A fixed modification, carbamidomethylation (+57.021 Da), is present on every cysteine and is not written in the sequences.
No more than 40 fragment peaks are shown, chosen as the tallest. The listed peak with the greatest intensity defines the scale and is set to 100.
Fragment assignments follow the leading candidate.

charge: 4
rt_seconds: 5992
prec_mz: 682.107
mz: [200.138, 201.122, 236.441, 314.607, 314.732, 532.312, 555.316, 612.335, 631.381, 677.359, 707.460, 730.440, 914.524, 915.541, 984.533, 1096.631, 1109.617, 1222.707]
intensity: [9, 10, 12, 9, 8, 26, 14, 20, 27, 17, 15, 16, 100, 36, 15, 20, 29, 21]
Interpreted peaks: 532.31 [y5] | 631.38 [y6 +V] | 730.44 [y7 +V] | 914.52 [y9 +PS] | 1109.62 [b10] | 555.32 [b10++] | 1222.71 [b11 +L] | 707.46 [internal PLRQIV]
Proposed peptide: AMEAPLRQIVLNCGEEPSVVANTVK
Confidence: high
Lower-ranked matches: nothing close
Mods: only the fixed ones | Matched intensity: 61% | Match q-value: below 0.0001 | Precursor neutral mass: 2724.399 Da | Stretches of unproven order: A1-V10, N12-E16, P17-S18, A21-K25

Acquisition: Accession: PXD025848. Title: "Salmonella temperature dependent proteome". The sample was prepared from Salmonella enterica subsp. enterica serovar Typhimurium str. 14028S. Experimental condition: strain: 14028s (NCTC 12023); genotype: wild type; material: whole cell lysate; treatment: growth temperature 20 °C; medium: LB medium. Digested with trypsin. Mass spectrometer: Q Exactive.